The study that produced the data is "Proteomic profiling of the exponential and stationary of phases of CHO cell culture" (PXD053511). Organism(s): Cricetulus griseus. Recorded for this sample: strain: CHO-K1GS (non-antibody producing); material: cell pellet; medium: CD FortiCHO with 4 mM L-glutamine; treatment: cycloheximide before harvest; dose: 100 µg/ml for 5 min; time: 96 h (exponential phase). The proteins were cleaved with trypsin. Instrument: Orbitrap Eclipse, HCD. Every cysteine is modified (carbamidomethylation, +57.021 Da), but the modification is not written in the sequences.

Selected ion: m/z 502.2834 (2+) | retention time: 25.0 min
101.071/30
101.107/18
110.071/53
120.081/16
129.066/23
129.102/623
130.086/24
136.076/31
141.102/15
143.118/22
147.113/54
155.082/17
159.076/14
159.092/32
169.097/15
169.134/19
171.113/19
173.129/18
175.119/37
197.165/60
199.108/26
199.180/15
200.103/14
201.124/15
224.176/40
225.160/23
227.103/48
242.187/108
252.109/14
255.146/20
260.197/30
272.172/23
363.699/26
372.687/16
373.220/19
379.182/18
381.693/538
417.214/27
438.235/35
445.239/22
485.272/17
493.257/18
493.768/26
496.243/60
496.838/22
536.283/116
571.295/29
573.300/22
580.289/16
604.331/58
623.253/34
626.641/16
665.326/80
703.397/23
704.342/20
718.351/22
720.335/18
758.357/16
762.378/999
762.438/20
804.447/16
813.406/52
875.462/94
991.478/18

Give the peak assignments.
- 175.119: y(1)
- 272.172: y(2)
- 373.220: y(3)
- 536.283: y(4)
- 665.326: y(5)
- 762.378: y(6)
- 381.693: y(6)++
- 875.462: y(7)
- 438.235: y(7)++
- 242.187: b(2)
- 255.146: y(2)-NH3
- 372.687: y(6)-H2O++
- 224.176: b(2)-H2O
- 225.160: b(2)-NH3
- 101.107: a(1)
- 493.768: precursor-NH3++
- 171.113: internal-TP-CO
- 199.108: internal-TP
- 227.103: internal-PE
- 136.076: imm. Y

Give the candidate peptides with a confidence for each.
KLPEYTPR, probability 99%

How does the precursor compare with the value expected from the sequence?
Calculated m/z: 502.2822; error: +2.4 ppm.

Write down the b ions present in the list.
b2.